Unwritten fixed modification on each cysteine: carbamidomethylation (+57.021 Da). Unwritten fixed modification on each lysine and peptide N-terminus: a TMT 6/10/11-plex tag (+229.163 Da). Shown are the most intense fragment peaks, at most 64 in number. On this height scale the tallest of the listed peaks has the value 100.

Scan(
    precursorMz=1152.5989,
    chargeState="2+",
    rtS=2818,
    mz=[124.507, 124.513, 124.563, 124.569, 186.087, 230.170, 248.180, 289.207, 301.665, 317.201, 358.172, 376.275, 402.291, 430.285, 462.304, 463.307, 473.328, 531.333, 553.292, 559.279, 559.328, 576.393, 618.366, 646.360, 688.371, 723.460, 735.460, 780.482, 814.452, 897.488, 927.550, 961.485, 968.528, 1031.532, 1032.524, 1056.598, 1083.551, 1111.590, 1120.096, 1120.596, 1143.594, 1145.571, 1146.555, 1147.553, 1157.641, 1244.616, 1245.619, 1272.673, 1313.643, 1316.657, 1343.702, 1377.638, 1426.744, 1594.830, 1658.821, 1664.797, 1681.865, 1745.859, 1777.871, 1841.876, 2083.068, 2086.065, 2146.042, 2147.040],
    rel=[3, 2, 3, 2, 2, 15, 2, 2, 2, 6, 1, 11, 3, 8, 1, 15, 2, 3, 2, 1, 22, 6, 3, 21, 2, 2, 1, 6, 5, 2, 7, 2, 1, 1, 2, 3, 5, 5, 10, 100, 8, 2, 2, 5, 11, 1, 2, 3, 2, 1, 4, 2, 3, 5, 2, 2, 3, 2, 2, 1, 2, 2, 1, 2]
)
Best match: SLESPAM[Oxidation]ADTEFGFISK (confidence 0.99)
Monoisotopic mass: 2303.1761 Da; Mass error: +3.1 ppm; Explained intensity: 83%; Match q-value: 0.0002; Stretches of unproven order: P5-A6
Peak identities:
230.170  whole tag
289.207  a1+
317.201  b1+
376.275  y1+
402.291  a2+
430.285  b2+
463.307  y2+
531.333  a3+
559.328  b3+
576.393  y3+
618.366  a4+
646.360  b4+
723.460  y4+
780.482  y5+
814.452  b6+
897.488  b7-CH4SO+
927.550  y6+
961.485  b7+
968.528  b8-CH4SO+
1032.524  b8+
1056.598  y7+
1083.551  b9-CH4SO+
1120.596  precursor-CH4SO++
1143.594  precursor-H2O++
1147.553  b9+
1157.641  y8+
1272.673  y9+
1313.643  b11-CH4SO+
1343.702  y10+
1377.638  b11+
1426.744  y11-CH4SO+
1594.830  y13-CH4SO+
1658.821  y13+
1664.797  b14-CH4SO+
1681.865  y14-CH4SO+
1745.859  y14+
1841.876  b15+

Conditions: organism=Oceanidesulfovibrio marinus. The sample: run type: fraction series; strain: CS1; material: cells. The protease used was trypsin. Instrument and fragmentation method: Q Exactive Plus, HCD.